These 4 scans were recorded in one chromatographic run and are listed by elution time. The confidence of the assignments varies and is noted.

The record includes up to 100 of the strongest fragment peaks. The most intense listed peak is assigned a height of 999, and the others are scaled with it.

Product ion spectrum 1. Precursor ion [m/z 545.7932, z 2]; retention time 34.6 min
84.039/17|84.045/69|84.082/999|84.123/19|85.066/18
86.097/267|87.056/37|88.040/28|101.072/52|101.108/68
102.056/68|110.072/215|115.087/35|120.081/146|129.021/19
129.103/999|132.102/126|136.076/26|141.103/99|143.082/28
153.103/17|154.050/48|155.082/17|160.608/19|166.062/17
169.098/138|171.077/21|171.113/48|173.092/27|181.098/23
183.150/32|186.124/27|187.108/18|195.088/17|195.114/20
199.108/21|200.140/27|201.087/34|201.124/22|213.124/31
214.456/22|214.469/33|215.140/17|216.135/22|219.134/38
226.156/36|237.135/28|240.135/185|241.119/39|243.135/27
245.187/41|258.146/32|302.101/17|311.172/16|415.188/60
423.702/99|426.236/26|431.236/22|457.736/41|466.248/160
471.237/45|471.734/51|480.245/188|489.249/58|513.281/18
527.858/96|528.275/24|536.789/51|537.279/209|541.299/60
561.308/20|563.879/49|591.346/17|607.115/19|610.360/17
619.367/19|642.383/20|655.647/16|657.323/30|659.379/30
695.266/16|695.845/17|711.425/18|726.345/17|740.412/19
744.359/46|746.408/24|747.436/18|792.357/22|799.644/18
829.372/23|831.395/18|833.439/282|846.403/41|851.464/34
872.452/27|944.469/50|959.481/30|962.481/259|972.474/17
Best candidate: KESSREELL
Match confidence: secure
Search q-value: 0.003
Species: Homo sapiens
Explained peaks: 132.102 [y1] | 245.187 [y2] | 659.379 [y5] | 746.408 [y6] | 833.439 [y7] | 962.481 [y8] | 258.146 [b2] | 846.403 [b7] | 423.702 [b7++] | 959.481 [b8] | 480.245 [b8++] | 944.469 [y8-H2O] | 240.135 [b2-H2O] | 241.119 [b2-NH3] | 415.188 [b4-NH3] | 829.372 [b7-NH3] | 471.237 [b8-H2O++] | 471.734 [b8-NH3++] | 101.108 [a1] | 536.789 [p-H2O++] | 537.279 [p-NH3++] | 84.045 [immonium E-H2O] | 84.082 [immonium K-NH3] | 86.097 [immonium L/I] | 102.056 [immonium E]

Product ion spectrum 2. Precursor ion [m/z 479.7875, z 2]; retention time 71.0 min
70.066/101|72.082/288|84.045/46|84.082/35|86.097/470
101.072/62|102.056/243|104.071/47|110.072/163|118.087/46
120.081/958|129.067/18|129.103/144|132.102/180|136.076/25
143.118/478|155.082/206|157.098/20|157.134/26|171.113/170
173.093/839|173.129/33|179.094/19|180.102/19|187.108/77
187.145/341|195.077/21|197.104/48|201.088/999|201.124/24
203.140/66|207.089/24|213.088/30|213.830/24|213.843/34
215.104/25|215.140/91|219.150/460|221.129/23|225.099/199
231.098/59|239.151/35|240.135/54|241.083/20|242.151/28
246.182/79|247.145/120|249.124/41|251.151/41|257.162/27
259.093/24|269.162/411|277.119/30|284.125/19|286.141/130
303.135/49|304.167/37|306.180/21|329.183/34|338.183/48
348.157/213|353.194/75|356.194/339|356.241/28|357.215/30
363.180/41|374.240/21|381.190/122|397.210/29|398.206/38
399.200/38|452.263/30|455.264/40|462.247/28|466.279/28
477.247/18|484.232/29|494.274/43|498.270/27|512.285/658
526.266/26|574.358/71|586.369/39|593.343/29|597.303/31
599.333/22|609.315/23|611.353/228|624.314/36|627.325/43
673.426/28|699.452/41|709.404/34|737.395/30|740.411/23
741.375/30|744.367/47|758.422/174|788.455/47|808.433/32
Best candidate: GLDVSLQKV
Match confidence: favoured
Explained peaks: 118.087 [y1] | 246.182 [y2] | 374.240 [y3] | 574.358 [y5] | 673.426 [y6] | 788.455 [y7] | 171.113 [b2] | 286.141 [b3] | 357.215 [y3-NH3] | 143.118 [a2] | 72.082 [immonium V] | 84.045 [immonium Q-NH3] | 84.082 [immonium K-NH3] | 86.097 [immonium L/I] | 101.072 [immonium Q]
Probably mixed in: AEFVGVSHL (2+), giving 132.102 [y1] | 201.088 [b2] | 269.162 [y2] | 348.157 [b3] | 356.194 [y3] | 455.264 [y4] | 512.285 [y5] | 611.353 [y6] | 758.422 [y7]

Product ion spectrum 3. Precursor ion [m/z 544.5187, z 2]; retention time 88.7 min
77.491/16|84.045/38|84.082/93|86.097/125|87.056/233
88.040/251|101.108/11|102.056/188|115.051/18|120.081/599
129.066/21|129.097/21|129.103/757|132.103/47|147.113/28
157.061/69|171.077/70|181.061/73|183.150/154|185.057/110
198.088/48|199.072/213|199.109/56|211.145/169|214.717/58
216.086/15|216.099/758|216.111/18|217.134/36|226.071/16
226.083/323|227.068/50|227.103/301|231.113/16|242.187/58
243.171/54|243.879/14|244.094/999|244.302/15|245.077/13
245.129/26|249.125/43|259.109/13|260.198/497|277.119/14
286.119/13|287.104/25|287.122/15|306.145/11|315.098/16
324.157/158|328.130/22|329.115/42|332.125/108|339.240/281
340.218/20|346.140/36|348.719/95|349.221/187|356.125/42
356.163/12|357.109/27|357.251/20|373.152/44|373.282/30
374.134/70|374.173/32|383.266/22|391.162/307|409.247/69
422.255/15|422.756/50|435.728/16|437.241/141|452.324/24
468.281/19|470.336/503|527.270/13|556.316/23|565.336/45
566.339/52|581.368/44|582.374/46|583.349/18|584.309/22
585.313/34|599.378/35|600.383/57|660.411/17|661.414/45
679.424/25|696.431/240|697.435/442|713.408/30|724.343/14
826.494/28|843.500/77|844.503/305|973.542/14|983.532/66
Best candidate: no confident match
Seems to contain ions of: NEFPEPIKL (2+), giving 132.103 [y1] | 244.094 [b2] | 260.198 [y2] | 373.282 [y3] | 391.162 [b3] | 470.336 [y4] | 599.378 [y5] | 696.431 [y6] | 843.500 [y7]

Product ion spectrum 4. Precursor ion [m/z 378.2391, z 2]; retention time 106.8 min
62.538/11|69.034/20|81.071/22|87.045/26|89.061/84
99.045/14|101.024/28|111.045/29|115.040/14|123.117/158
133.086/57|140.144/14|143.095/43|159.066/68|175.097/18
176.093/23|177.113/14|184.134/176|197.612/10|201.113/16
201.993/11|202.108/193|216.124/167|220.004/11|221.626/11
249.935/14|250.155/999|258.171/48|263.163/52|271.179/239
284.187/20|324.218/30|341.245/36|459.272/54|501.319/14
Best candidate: no peptide assigned

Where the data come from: The sample under study is from Homo sapiens. Recorded for this sample: strain: HAP1; material: cultured cells; extract: HLA class I immunopeptides (W6/32 immunoprecipitation). Peptides analyzed as is, no protease digest. Instrument: Q Exactive HF, HCD.